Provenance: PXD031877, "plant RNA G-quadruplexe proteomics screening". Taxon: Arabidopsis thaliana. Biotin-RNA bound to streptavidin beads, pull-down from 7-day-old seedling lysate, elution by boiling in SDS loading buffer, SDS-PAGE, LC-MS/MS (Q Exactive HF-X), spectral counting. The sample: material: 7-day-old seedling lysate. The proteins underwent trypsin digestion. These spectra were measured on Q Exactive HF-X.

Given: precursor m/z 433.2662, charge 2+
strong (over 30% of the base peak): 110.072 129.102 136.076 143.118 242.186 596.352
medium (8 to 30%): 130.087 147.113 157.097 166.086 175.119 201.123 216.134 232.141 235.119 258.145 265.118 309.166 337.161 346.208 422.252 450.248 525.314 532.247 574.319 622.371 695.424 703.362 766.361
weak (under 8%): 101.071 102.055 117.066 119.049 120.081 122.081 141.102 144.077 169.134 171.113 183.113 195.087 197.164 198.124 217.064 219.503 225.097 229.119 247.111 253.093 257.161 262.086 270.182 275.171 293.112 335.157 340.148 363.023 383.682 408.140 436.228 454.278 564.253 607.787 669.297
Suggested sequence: (+57.02)-LVAAGHIK (high)
PTMs: carbamidomethylation on the N-terminus | Monoisotopic mass: 864.5181 Da | Mass error: -0.3 ppm | Matched intensity: 42% | Bond coverage: 5 of 7 | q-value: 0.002 | Measured neutral mass: 864.518 Da | Order not fixed by the main ion series: G5-I7
Assignments:
110.072 → imm H
129.102 → y1-H2O+
130.087 → y1-NH3+
143.118 → a1+
147.113 → y1+
171.113 → b1+
242.186 → a2+
270.182 → b2+
337.161 → internal AAGH
454.278 → y4+
525.314 → y5+
596.352 → y6+
695.424 → y7+